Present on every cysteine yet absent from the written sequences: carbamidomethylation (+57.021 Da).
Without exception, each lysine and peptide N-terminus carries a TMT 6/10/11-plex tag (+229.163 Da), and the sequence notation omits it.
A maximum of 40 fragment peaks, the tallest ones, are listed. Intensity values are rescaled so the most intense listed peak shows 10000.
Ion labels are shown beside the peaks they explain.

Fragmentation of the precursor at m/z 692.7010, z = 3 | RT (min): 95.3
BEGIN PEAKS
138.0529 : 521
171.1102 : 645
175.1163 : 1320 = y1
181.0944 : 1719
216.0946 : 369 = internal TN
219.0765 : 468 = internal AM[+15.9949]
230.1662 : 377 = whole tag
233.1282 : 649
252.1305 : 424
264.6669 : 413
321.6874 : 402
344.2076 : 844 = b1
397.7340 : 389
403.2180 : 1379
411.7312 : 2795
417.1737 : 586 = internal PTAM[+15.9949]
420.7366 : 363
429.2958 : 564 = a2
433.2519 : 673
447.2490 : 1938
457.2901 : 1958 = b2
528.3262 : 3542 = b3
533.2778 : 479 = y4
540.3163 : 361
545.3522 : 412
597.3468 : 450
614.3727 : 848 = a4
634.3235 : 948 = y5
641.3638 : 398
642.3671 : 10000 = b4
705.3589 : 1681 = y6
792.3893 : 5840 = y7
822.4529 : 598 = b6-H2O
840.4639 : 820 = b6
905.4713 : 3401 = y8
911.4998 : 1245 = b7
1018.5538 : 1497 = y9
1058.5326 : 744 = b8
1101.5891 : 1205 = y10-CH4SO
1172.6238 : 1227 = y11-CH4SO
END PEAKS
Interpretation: NIANPTAM[+15.9949]LLSATNMLR (prob. 99%)
PTMs: oxidation on M8 | Molecular formula: C85[13C]4H155N24[15N]O27S2 | Precursor error: -12.4 ppm | Intensity explained: 74% | Bond coverage: 13 of 16 | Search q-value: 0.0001 | Source protein: Isocitrate dehydrogenase [NAD] subunit, mitochondrial (Idh3b, Q91VA7) | Protein positions: 317-333 | Protein's organism: Mus musculus | Residues whose order the peaks leave open: P5-T6, N14-L16

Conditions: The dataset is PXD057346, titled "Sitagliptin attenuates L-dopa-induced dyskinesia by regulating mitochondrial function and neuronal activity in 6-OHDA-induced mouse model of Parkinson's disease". The material is from Mus musculus. Sample conditions: run type: fraction series; material: striatum; mixed conditions: vehicle + L-dopa and sitagliptin + L-dopa; fraction: fraction 01. Peptides were produced with trypsin as the protease. Setup: Orbitrap Exploris 240, HCD.